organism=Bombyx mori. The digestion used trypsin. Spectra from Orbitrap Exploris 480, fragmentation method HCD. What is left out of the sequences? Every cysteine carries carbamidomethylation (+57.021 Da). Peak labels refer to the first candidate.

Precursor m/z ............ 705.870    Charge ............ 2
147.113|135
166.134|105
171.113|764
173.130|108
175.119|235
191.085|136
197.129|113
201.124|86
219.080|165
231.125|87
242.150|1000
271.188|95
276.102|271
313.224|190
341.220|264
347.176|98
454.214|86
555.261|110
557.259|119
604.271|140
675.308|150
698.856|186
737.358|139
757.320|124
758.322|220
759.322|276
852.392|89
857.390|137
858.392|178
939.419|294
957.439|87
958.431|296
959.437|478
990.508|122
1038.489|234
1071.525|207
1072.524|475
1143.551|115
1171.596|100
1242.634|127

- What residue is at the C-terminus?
  Lysine [K].

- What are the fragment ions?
  147.113 y1, 454.214 y3, 555.261 y4, 757.320 y6, 957.439 y8, 171.113 b2, 242.150 b3, 341.220 b4, 939.419 y8-H2O, 313.224 a4

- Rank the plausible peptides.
  AVAVITVSDTCFK
Confidence in the match: very high, 99%

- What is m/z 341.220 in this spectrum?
  m/z 341.220 is assigned as b4, that is, the first 4 residues (AVAV), charge 1+.

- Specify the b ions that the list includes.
  b2, b3 and b4.

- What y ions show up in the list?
  y1, y3, y4, y6 and y8.